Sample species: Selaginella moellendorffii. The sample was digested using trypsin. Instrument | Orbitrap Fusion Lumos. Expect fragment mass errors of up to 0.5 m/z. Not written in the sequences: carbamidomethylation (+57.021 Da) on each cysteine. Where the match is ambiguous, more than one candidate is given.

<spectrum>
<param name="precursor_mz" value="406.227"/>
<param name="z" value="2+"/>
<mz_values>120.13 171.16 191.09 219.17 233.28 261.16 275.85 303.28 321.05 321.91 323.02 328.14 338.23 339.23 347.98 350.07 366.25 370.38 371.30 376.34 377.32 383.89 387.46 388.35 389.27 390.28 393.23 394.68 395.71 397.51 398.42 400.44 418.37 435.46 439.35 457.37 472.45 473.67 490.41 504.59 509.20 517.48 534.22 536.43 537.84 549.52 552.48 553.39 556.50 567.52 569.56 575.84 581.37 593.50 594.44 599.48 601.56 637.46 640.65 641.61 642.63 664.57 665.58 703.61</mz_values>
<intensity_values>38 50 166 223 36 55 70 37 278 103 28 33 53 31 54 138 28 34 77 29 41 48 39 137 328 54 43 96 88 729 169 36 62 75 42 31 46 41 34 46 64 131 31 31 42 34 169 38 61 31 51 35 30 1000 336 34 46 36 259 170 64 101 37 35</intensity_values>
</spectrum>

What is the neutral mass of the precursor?
810.439 Da. Working: subtract the proton mass 1.00728 from the m/z, then multiply by 2.

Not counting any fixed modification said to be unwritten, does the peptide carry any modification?
Nope.

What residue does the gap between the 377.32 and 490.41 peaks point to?
Observed difference: 113.09. Matching residue: leucine or isoleucine (L/I). Residue mass: 113.08.

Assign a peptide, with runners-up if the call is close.
FAGTLFR (confident)

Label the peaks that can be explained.
435.46 y3 +LFR, 536.43 y4 +T, 593.50 y5 +G, 664.57 y6 +A, 219.17 b2 +FA, 377.32 b4 +GT, 490.41 b5 +L, 637.46 b6 +F, 418.37 y3-NH3, 191.09 a2, 397.51 precursor-H2O^2+, 594.44 y5 iso1, 665.58 y6 iso1

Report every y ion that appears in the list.
y3, y4, y5 and y6.

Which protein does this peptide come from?
DUF1995 domain-containing protein (SELMODRAFT_166751, D8QZR2), residues 251 to 257; the same sequence is also encoded elsewhere (other genes: 1).

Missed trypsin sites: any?
No site was missed.

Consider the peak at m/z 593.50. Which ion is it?
m/z 593.50 is due to y5, that is, the last 5 residues (GTLFR), charge 1+.